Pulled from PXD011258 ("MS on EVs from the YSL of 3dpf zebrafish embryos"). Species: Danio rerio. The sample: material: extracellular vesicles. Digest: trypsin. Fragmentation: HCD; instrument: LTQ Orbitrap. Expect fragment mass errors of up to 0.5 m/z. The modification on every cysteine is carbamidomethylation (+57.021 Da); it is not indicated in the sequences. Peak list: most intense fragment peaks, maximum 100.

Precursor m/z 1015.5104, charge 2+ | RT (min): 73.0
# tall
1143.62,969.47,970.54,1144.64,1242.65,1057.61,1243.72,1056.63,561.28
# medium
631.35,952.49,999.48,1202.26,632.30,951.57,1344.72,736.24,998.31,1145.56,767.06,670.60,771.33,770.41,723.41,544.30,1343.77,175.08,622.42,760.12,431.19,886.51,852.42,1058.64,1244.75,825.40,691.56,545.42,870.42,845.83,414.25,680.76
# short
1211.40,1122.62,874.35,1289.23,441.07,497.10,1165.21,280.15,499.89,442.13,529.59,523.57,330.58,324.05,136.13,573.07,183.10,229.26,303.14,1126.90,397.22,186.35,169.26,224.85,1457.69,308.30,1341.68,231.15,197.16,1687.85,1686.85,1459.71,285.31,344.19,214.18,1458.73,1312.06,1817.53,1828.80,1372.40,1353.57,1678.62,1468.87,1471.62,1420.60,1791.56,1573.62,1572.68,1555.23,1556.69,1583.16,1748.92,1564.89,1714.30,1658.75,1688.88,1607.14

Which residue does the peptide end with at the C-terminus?
Arginine, i.e. R.

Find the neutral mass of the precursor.
(m/z − 1.00728) × 2 = 2029.006 Da.

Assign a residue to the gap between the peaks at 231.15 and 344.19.
Difference 113.04, in line with leucine or isoleucine (L/I) (residue mass 113.08).

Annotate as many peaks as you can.
175.08: y1 | 303.14: y2 | 431.19: y3 | 544.30: y4 | 631.35: y5 | 969.47: y8 | 1056.63: y9 | 1143.62: y10 | 1242.65: y11 | 1343.77: y12 | 1457.69: y13 | 1686.85: y15 | 231.15: b2 | 344.19: b3 | 414.25: y3-NH3 | 951.57: y8-H2O | 952.49: y8-NH3 | 441.07: b4-H2O | 770.41: b7-H2O | 771.33: b7-NH3 | 870.42: b8-NH3 | 1144.64: y10 isotope | 1243.72: y11 isotope | 1687.85: y15 isotope

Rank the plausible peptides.
ETIDNNTVSSPLQSLQQR
Chance of being right: 99%

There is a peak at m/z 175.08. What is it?
m/z 175.08 is identified as y1, representing the last residue (R), charge 1+.